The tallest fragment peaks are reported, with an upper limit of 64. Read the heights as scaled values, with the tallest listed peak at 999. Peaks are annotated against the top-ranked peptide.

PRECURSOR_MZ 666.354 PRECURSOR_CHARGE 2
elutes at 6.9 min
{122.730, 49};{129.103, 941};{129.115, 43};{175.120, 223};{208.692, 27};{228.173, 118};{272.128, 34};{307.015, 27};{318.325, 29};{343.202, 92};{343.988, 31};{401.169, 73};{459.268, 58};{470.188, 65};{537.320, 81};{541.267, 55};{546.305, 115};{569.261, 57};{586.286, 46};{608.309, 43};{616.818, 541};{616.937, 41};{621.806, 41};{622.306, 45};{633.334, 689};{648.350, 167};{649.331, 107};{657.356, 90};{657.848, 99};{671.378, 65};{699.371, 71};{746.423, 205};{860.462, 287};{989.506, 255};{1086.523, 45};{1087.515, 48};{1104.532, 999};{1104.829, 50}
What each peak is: 129.115 = Imm-R | 175.120 = y1 | 228.173 = b2 | 343.202 = b3 | 459.268 = y5 | 546.305 = y6 | 569.261 = b5-NH3 | 586.286 = b5 | 608.309 = y12-NH3++ | 616.818 = y12++ | 633.334 = y7 | 671.378 = a6 | 699.371 = b6 | 746.423 = y8 | 860.462 = y9 | 989.506 = y10 | 1086.523 = y11-H2O | 1087.515 = y11-NH3 | 1104.532 = y11
Leading candidate: VKDENISSGAGVR - almost certain
Modifications: none
Chemical formula: C54H94N18O21
Backbone bonds with an ion: 9 of 12
Source protein: HTH-type transcriptional regulatory protein TyrR (DEACI_0614, A0A8S0W1V2)
Precursor neutral mass: 1330.693 Da
Stretches of unproven order: G9-V12

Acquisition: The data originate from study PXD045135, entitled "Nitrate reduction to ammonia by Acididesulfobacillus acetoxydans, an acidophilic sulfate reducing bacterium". Organism: Acididesulfobacillus acetoxydans. The sample: strain: DSM 29876; material: cells; medium: anoxic basal medium with glycerol and yeast extract; time: mid-exponential phase; treatment: nitrate as electron acceptor (20 mM nitrate). enzyme=trypsin. Precursors were fragmented using HCD; instrument: Orbitrap Exploris 480.